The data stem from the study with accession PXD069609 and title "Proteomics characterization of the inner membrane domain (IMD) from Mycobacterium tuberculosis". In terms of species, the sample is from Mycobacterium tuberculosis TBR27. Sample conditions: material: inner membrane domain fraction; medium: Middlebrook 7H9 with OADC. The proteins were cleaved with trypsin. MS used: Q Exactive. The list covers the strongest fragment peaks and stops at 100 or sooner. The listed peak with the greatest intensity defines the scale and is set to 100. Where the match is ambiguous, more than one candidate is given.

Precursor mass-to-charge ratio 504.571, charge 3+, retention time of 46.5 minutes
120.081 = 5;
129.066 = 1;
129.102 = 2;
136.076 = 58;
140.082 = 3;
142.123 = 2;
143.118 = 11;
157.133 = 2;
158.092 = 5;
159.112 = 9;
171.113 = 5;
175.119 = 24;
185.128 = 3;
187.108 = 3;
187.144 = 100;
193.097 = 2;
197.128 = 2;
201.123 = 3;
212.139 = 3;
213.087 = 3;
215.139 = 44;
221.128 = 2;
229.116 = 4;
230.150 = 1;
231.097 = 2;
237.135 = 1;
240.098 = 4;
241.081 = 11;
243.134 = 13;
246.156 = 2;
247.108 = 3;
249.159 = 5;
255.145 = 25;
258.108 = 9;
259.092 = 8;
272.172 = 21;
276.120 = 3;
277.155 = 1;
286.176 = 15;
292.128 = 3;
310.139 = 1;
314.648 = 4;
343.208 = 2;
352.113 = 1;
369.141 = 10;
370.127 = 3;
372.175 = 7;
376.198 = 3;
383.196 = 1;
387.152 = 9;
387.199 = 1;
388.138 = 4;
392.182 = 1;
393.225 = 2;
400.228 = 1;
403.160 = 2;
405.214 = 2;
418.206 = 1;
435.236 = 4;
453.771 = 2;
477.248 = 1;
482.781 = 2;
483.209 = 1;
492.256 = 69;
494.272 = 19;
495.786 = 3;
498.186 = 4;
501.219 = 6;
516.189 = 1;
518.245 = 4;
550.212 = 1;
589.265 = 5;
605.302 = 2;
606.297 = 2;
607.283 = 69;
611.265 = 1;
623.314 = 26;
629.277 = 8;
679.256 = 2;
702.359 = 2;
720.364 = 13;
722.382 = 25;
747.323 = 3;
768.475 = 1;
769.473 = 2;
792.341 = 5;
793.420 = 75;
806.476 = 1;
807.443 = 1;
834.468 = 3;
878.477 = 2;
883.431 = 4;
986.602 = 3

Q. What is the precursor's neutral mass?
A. Using (m/z − 1.00728) × 3, the mass is 1510.691 Da.

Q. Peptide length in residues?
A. 12 residues.

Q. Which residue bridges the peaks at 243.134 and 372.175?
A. Spacing 129.041 -> glutamate (E), residue mass 129.043.

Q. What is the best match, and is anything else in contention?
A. IEEEQYLDGYPR (0.99)

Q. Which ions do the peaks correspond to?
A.
- 136.076: immonium Y
- 158.092: y1-17
- 175.119: y1
- 201.123: LD-28 internal
- 215.139: a2
- 229.116: LD internal
- 231.097: EE-28 internal
- 240.098: EQ-18 internal
- 241.081: EE-18 internal
- 243.134: b2
- 249.159: YL-28 internal
- 255.145: y2-17
- 258.108: EQ internal
- 259.092: EE internal
- 272.172: y2
- 277.155: YL internal
- 292.128: QY internal
- 369.141: EEQ-18 internal
- 370.127: EEE-18 internal
- 372.175: b3
- 387.152: EEQ internal
- 388.138: EEE internal
- 392.182: YLD internal
- 405.214: QYL internal
- 418.206: y3-17
- 435.236: y3
- 483.209: b4-18
- 492.256: y4
- 501.219: b4
- 516.189: EEEQ internal
- 550.212: EEQY internal
- 607.283: y5
- 611.265: b5-18
- 629.277: b5
- 702.359: y6-18
- 720.364: y6
- 792.341: b6
- 883.431: y7